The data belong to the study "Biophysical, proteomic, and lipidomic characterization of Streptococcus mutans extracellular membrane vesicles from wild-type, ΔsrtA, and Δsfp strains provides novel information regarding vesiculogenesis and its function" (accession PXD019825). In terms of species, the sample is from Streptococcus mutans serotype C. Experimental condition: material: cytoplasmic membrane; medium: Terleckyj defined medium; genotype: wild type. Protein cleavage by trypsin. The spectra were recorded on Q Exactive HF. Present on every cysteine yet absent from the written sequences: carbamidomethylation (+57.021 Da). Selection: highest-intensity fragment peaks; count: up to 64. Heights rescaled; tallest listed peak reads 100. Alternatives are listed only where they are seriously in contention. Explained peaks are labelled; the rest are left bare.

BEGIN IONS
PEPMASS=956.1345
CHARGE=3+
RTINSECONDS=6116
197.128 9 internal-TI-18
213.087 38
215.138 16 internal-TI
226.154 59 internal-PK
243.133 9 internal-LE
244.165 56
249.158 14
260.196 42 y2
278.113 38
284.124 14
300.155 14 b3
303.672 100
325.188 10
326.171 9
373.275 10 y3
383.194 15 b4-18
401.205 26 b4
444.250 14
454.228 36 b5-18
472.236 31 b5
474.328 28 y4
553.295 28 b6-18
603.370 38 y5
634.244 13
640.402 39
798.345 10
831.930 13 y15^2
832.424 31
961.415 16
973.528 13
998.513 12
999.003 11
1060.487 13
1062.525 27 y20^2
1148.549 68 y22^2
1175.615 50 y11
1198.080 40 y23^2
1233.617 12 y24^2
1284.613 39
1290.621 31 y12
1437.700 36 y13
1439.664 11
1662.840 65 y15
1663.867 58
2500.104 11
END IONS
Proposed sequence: GLETAVGDEGGFAPKFDGTEDAVETIIK (90%)
Calculated monoisotopic mass: 2865.3920 Da
Matched intensity: 55%
Backbone bonds with an ion: 13 of 27
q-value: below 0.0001
From protein: Enolase (eno, Q8DTS9)
Protein's organism: Streptococcus mutans
Precursor neutral mass: 2865.382 Da